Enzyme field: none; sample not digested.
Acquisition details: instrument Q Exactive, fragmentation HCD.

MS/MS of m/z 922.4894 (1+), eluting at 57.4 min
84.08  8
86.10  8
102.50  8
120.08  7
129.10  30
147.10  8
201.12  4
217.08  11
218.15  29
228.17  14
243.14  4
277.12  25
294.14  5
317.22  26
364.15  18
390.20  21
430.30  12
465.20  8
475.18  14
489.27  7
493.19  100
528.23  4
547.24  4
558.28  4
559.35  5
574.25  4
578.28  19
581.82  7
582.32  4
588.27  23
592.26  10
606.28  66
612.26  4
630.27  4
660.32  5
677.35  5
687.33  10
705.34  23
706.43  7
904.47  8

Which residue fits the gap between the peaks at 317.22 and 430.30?
Here the gap is 113.08, a match for leucine or isoleucine (L/I) with its residue mass of 113.08.

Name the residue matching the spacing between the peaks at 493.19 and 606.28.
The spacing of 113.09 matches leucine or isoleucine (L/I), whose residue mass is 113.08.

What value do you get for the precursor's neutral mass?
Using (m/z − 1.00728) × 1, the mass is 921.482 Da.

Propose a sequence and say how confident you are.
  SEFEIVKA: 99%

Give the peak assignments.
84.08 -> immonium K-17, 86.10 -> immonium L/I, 120.08 -> immonium F, 217.08 -> b2, 218.15 -> y2, 228.17 -> int(VK), 243.14 -> int(EI), 277.12 -> int(EF), 317.22 -> y3, 364.15 -> b3, 390.20 -> int(FEI), 430.30 -> y4, 465.20 -> a4, 475.18 -> b4-18, 489.27 -> int(FEIV), 493.19 -> b4, 559.35 -> y5, 578.28 -> a5, 588.27 -> b5-18, 606.28 -> b5, 677.35 -> a6, 687.33 -> b6-18, 705.34 -> b6